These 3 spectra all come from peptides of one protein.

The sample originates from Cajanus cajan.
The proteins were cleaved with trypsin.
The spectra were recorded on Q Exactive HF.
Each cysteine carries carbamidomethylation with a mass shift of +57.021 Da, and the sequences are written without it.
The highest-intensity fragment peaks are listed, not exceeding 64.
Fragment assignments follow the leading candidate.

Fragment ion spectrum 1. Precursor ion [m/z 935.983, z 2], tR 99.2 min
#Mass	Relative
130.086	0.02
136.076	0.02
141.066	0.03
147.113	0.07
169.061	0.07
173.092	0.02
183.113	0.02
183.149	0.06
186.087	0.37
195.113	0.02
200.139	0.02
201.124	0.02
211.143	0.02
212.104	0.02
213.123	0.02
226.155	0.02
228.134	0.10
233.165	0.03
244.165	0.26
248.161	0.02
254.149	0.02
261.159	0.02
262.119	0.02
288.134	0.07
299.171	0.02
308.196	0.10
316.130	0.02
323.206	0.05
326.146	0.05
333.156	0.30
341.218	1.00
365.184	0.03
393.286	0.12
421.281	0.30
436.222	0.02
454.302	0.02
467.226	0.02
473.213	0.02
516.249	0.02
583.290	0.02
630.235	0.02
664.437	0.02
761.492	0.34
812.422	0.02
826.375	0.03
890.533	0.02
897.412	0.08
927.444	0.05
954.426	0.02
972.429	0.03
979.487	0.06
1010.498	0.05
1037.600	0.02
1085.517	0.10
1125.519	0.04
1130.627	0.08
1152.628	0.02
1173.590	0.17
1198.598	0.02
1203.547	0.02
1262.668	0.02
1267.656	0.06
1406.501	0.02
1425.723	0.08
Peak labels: 147.11 (y1 +K), 244.17 (y2 +P), 341.22 (y3 +P), 454.30 (y4 +I), 664.44 (y6 +PL), 761.49 (y7 +P), 890.53 (y8 +E), 1037.60 (y9 +F), 1152.63 (y10 +D), 1267.66 (y11 +D), 1425.72 (y13 +SA), 186.09 (b2 +AN), 333.16 (b3 +F), 130.09 (y1-NH3), 226.16 (y2-H2O), 323.21 (y3-H2O), 169.06 (b2-NH3), 316.13 (b3-NH3), 516.25 (b5-NH3), 183.11 (int LS-H2O), 183.15 (int PL-CO), 195.11 (int PP), 201.12 (int LS), 211.14 (int PL), 233.17 (int FL-CO), 261.16 (int FL), 262.12 (int NF), 308.20 (int PPL), 421.28 (int PPLI)
Peptide matches:
  ANFLSADDFEPPLIPPK	near certain, 99%
Likely interfering peptide: GGLATGQGTDASHVNEAIDLAENFASMK (3+, m/z 935.44): 228.13 (b3), 299.17 (b4), 365.18 (y3), 436.22 (y4), 583.29 (y5), 826.38 (y7), 897.41 (y8), 1010.50 (y9), 1125.52 (y10)

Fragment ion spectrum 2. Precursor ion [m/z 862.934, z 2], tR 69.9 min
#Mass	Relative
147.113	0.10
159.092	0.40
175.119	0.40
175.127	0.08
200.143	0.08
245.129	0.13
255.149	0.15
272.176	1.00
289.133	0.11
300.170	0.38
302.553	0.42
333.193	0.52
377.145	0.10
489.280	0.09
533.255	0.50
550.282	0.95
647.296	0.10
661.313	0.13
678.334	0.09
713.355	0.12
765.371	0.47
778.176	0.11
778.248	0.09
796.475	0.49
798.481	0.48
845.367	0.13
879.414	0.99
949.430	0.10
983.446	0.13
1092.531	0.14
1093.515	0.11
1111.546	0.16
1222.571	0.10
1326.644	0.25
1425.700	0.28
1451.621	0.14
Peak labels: 147.11 (y1 +K), 333.19 (y2 +W), 489.28 (y4 +GV), 983.45 (y8), 1111.55 (y9 +K), 1326.64 (y11 +SQ), 1425.70 (y12 +V), 713.36 (y12(2+)), 300.17 (b2 +WI), 1222.57 (y10-NH3), 272.18 (a2), 159.09 (imm(W))
Peptide matches:
  WIVSQKDDYTGVWK	near certain, 99%

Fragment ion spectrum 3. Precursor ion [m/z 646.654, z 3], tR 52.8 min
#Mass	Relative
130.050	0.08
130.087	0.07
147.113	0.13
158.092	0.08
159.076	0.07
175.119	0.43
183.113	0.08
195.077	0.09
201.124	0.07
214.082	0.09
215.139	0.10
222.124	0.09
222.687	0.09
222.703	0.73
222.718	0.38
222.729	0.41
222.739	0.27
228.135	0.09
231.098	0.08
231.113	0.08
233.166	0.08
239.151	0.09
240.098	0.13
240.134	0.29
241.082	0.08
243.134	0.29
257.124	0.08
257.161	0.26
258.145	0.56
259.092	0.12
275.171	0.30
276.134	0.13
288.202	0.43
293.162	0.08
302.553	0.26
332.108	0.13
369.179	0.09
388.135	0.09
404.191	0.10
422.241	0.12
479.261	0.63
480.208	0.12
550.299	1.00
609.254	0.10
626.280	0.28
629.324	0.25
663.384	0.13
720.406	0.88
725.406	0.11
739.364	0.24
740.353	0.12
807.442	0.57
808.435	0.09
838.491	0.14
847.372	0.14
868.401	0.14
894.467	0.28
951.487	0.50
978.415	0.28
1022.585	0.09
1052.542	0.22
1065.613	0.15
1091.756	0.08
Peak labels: 147.11 (y1 +K), 275.17 (y2 +Q), 422.24 (y3 +F), 479.26 (y4 +G), 240.13 (y4(2+)), 550.30 (y5 +A), 663.38 (y6 +L), 720.41 (y7 +G), 807.44 (y8 +S), 894.47 (y9 +S), 951.49 (y10 +G), 1052.54 (y11 +T), 257.16 (b2 +QK), 130.09 (y1-NH3), 258.15 (y2-NH3), 239.15 (b2-H2O), 369.18 (b3-NH3), 626.28 (b5-H2O), 739.36 (b6-H2O), 740.35 (b6-NH3), 868.40 (b7-H2O), 159.08 (int TG), 215.14 (int EL-CO), 231.10 (int ET), 241.08 (int EE-H2O), 243.13 (int EL), 259.09 (int EE), 276.13 (int FQ), 388.14 (int EEE), 404.19 (int AGFQ)
Peptide matches:
  QKEEELETGSSGLAGFQK	near certain, 99%

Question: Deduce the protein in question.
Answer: Calnexin homolog (KK1_029285, A0A151S2C8).

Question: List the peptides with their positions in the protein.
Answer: WIVSQKDDYTGVWK (49-62), ANFLSADDFEPPLIPPK (211-227), QKEEELETGSSGLAGFQK (418-435).

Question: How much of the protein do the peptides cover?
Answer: Coverage 9% (49/541 residues).